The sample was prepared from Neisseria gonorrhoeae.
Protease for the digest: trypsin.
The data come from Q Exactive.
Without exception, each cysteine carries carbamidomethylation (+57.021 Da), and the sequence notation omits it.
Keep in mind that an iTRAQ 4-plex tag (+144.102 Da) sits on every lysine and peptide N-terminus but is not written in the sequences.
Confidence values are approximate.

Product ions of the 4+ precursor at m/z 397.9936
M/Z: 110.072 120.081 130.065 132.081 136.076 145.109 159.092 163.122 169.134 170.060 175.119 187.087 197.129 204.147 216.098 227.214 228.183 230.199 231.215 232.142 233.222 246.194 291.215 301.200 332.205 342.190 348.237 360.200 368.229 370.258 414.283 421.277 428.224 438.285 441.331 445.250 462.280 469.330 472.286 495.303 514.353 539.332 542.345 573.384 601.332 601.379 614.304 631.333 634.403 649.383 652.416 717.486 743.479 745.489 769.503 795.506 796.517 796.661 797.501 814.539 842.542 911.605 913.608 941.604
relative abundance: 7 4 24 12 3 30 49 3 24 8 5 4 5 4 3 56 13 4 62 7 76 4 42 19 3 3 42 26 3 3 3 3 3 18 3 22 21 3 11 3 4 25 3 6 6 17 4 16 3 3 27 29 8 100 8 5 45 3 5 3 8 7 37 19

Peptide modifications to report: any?
No modification to report.

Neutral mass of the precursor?
1587.945 Da, from (m/z − 1.00728) × 4.

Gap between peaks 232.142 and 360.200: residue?
A gap of 128.058 fits glutamine (Q), residue mass 128.059.

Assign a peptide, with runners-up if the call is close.
SQIKPVWNGK
Assignment confidence: firm

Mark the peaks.
145.109 is tag ion, 159.092 is W immonium, 204.147 is a1, 232.142 is b1, 291.215 is y1, 332.205 is a2, 342.190 is b2-H2O, 348.237 is y2, 360.200 is b2, 445.250 is y3-NH3, 462.280 is y3, 631.333 is y4-NH3, 717.486 is a4, 745.489 is b4, 814.539 is a5, 842.542 is b5, 913.608 is a6, 941.604 is b6